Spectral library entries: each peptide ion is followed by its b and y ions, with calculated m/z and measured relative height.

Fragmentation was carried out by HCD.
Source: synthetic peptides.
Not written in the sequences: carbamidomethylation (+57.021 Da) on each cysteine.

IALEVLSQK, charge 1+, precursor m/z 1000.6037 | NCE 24
362.203	85	y(3)
427.255	23	b(4)
475.287	85	y(4)
526.324	97	b(5)
574.356	68	y(5)
639.408	100	b(6)
703.398	27	y(6)
726.440	40	b(7)
816.483	33	y(7)
854.498	75	b(8)

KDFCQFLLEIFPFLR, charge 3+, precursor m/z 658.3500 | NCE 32
175.119	12	y(1)
266.666	20	y(4)(2+)
288.203	3	y(2)
340.147	4	b(5)(2+)
340.200	7	y(5)(2+)
413.681	6	b(6)(2+)
435.271	8	y(3)
470.223	4	b(7)(2+)
526.765	2	b(8)(2+)
532.324	100	y(4)
551.228	4	b(4)
591.287	3	b(9)(2+)
679.287	16	b(5)
679.393	72	y(5)
792.477	42	y(6)
826.355	31	b(6)
921.519	37	y(7)
939.439	35	b(7)
1034.603	20	y(8)
1052.523	13	b(8)
1147.687	2	y(9)
1181.566	22	b(9)
1294.650	4	b(10)

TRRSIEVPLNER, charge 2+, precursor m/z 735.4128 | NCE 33
175.119	52	y(1)
258.156	3	b(2)
304.162	4	y(2)
414.257	6	b(3)
583.836	3	b(10)(2+)
606.838	19	y(10)(2+)
628.341	7	y(5)
648.357	7	b(11)(2+)
684.889	4	y(11)(2+)
727.410	100	y(6)
743.416	8	b(6)
842.484	4	b(7)
969.536	3	y(8)
1056.568	14	y(9)
1166.664	7	b(10)
1212.670	5	y(10)
1295.707	12	b(11)

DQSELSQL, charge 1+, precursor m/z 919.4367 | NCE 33
244.093	100	b(2)
260.160	17	y(2)
331.125	36	b(3)
347.193	19	y(3)
460.167	41	b(4)
460.277	5	y(4)
573.251	15	b(5)
660.284	7	b(6)

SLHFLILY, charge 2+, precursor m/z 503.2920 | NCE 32
182.081	82	y(1)
295.165	25	y(2)
338.182	34	b(3)
485.251	52	b(4)
598.335	100	b(5)
711.419	68	b(6)
824.503	9	b(7)